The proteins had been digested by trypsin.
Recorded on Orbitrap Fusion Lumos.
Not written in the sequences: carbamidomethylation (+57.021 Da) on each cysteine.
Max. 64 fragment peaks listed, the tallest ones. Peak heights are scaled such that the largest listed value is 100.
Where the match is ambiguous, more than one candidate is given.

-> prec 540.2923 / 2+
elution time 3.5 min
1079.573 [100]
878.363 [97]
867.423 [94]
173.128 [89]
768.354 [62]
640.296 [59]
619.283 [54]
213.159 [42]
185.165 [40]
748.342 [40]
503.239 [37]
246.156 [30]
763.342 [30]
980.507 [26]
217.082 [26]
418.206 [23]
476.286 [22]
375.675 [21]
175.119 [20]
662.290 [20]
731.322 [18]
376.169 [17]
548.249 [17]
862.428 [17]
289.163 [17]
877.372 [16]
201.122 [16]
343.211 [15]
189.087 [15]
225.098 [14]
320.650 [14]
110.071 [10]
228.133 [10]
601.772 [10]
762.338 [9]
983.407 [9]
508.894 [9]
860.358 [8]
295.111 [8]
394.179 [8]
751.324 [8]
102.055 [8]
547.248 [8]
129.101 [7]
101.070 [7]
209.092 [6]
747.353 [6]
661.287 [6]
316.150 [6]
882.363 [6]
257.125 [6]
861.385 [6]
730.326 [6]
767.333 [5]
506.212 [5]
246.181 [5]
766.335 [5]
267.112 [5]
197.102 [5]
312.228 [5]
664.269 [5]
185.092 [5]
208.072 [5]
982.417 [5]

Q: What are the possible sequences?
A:
- VLVQHCPAR (prob. 99%)

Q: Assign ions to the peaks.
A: parent at 1079.573 | y7 at 867.423 | y6 at 768.354 | y5 at 640.296 | b2 at 213.159 | a2 at 185.165 | y4 at 503.239 | y2 at 246.156 | y8 at 980.507 | y1 at 175.119 | y6-NH3++ at 376.169 | y3 at 343.211 | y5++ at 320.650 | H immonium at 110.071 | y6-NH3 at 751.324 | Q immonium at 101.070 | b3 at 312.228
Likely also present: SLDTNEEGGR, charge 2, m/z 539.24; its peaks: b2 at 201.122 | y3 at 289.163 | b3 at 316.150 | y4 at 418.206 | y5 at 547.248 | y6 at 661.287 | y7 at 762.338